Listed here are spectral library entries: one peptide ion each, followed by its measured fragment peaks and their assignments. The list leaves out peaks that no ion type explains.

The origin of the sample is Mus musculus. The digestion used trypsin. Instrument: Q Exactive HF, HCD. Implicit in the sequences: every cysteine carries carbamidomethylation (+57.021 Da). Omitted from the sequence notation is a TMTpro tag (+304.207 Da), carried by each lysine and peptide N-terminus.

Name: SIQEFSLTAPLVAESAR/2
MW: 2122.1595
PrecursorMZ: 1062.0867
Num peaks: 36
120.0811 28 imm. F
158.0925 16 y(1)-17
175.1191 45 y(1)
183.1494 20 PL-28 internal
211.1443 22 PL internal
305.2144 51 tag ion
310.2127 17 PLV internal
333.1879 39 y(3)
364.2513 28 a(1)
381.2498 12 APLV internal
392.2464 100 b(1)
477.3356 16 a(2)
487.3207 14 b(2)-18
505.3305 37 b(2)
510.2919 10 PLVAE internal
533.2687 22 y(5)
632.3372 11 y(6)
633.3894 53 b(3)
734.4359 15 a(4)
762.4318 57 b(4)
842.4733 41 y(8)
881.5035 12 a(5)
909.5004 22 b(5)
913.5110 31 y(9)
978.5212 19 b(6)-18
996.5325 26 b(6)
1014.5585 32 y(10)
1127.6396 23 y(11)
1192.6509 11 b(8)-18
1210.6644 8 b(8)
1214.6753 32 y(12)
1361.7408 46 y(13)
1490.7852 22 y(14)
1601.8165 11 y(15)-17
1618.8413 15 y(15)
1731.9213 11 y(16)
Certainty: almost certain, 99%

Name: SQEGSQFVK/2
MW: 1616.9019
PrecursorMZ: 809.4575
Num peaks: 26
120.0810 8 imm. F
305.2143 56 tag ion
364.2512 11 a(1)
392.2462 39 b(1)
451.3199 100 y(1)
492.3100 8 a(2)
502.2946 8 b(2)-18
520.3050 25 b(2)
550.3887 32 y(2)
621.3523 18 a(3)
649.3477 28 b(3)
697.4572 27 y(3)
706.3699 18 b(4)
765.4052 9 a(5)
775.3900 7 b(5)-18
793.3999 23 b(5)
825.5138 7 y(4)
893.4643 9 a(6)
903.4482 11 b(6)-18
912.5472 7 y(5)
921.4603 44 b(6)
969.5685 12 y(6)
1040.5343 15 a(7)
1068.5291 33 b(7)
1098.6108 5 y(7)
1167.5958 22 b(8)
Certainty: almost certain, 99%